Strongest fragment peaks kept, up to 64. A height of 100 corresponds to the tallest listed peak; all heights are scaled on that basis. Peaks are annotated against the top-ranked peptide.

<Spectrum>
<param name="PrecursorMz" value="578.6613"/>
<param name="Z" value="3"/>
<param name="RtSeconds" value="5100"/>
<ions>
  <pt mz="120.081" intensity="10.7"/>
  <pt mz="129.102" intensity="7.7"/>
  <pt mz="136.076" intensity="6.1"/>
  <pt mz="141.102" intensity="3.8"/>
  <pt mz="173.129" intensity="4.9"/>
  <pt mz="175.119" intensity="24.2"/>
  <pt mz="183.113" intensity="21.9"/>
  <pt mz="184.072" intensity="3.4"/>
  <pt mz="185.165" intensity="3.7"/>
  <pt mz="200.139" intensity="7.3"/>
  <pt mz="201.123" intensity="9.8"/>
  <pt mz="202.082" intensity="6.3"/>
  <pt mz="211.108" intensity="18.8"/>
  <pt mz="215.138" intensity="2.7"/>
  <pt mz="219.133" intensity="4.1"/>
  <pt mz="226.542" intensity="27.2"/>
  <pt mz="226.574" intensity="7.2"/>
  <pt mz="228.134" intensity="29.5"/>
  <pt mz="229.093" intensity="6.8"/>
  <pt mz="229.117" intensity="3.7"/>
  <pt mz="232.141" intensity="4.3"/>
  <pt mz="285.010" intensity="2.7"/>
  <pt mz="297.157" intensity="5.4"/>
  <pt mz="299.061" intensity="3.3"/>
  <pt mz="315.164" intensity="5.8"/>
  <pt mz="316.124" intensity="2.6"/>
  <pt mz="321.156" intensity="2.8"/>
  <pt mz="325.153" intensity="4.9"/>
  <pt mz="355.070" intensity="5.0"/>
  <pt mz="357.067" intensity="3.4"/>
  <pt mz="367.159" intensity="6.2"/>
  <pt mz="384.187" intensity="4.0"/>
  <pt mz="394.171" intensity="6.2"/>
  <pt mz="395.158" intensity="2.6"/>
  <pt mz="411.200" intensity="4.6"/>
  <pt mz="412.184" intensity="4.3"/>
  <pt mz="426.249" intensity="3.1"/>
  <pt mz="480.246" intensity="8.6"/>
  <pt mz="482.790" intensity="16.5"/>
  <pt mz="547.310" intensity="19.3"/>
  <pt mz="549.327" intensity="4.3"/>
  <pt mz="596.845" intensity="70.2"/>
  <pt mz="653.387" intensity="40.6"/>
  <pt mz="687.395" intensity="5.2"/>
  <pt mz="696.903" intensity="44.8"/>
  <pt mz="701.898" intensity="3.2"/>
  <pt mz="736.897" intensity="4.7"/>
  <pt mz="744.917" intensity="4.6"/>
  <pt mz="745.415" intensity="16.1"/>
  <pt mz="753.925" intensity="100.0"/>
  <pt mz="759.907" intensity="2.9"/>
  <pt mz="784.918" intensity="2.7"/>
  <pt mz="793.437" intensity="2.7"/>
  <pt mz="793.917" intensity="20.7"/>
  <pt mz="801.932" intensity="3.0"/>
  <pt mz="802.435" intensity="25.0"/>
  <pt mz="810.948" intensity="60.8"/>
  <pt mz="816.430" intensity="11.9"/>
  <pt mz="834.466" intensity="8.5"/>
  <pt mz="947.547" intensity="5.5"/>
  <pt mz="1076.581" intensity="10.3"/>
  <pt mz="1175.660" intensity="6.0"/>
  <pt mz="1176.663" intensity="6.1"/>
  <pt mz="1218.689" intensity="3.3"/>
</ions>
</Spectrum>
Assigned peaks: 175.119 y1 +R | 426.249 y6++ | 482.790 y7++ +L | 547.310 y8++ +E | 596.845 y9++ +V | 653.387 y10++ +I | 696.903 y11++ +S | 753.925 y12++ +N | 810.948 y13++ +N | 228.134 b2 +LN | 321.156 y2-NH3 | 687.395 y5-NH3 | 834.466 y6-NH3 | 947.547 y7-NH3 | 1076.581 y8-NH3 | 1175.660 y9-NH3 | 744.917 y12-H2O++ | 745.415 y12-NH3++ | 802.435 y13-NH3++ | 211.108 b2-NH3 | 325.153 b3-NH3 | 411.200 b4-H2O | 412.184 b4-NH3 | 200.139 a2 | 173.129 internal SI-CO | 183.113 internal SI-H2O | 184.072 internal NS-H2O | 201.123 internal SI | 202.082 internal NS | 229.093 internal NN | 229.117 internal VE | 297.157 internal NSI-H2O | 315.164 internal NSI | 316.124 internal NNS | 120.081 immonium F | 136.076 immonium Y | 1176.663 y9-NH3 isotope
Peptide matches: {"LNNSIVELFRPIYR": "confident, 99%"}
Mods: none
Share of listed intensity explained: 79%
Bonds covered: 9 of 13
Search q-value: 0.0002
Residues the ladder does not order: F9-Y13

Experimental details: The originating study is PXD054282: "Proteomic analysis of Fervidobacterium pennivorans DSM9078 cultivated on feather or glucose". Derived from Fervidobacterium pennivorans DSM 9078. Conditions of this sample: strain: DSM 9078; genome: CP003260. Protein cleavage by trypsin. The spectra were recorded on Orbitrap Exploris 480.